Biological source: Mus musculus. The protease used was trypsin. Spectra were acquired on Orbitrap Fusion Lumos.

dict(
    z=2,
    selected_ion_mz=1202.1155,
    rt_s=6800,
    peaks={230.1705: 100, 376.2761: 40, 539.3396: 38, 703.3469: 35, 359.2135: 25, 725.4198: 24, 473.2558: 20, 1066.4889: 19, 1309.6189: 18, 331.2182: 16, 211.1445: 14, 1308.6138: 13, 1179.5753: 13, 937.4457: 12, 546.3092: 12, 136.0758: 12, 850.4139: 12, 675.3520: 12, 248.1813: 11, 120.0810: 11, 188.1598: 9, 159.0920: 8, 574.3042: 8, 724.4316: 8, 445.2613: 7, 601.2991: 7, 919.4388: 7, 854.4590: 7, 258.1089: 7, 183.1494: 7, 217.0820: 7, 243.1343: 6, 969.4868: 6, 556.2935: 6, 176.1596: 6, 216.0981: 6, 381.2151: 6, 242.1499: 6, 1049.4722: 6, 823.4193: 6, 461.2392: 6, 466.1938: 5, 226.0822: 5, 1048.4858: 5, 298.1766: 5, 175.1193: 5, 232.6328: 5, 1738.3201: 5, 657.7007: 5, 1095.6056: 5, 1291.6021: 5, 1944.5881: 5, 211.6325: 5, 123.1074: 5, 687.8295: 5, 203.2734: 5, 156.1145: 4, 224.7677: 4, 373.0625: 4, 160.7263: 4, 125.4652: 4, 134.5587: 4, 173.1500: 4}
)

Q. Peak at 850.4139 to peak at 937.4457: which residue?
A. The gap amounts to 87.0318; the matching residue is serine (S) at residue mass 87.0320.

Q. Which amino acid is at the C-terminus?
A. Lysine, i.e. K.

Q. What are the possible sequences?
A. [+229.1629]-ENTEFSELELQEWYK[+229.1629]
Confidence: 0.99

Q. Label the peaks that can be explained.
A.
120.0810 → F immonium
136.0758 → Y immonium
159.0920 → W immonium
216.0981 → int(NT)
217.0820 → int(SE)
230.1705 → intact tag
242.1499 → int(LQ)
243.1343 → int(EL)
258.1089 → int(QE)
331.2182 → a1
359.2135 → b1
376.2761 → y1
445.2613 → a2
473.2558 → b2
539.3396 → y2
546.3092 → a3
556.2935 → b3-H2O
574.3042 → b3
675.3520 → a4
703.3469 → b4
725.4198 → y3
850.4139 → b5
854.4590 → y4
919.4388 → b6-H2O
937.4457 → b6
1048.4858 → b7-H2O
1049.4722 → b7-NH3
1066.4889 → b7
1095.6056 → y6
1179.5753 → b8
1291.6021 → b9-NH3
1308.6138 → b9
1309.6189 → b9 isotope

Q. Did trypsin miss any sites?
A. Missed cleavages: none.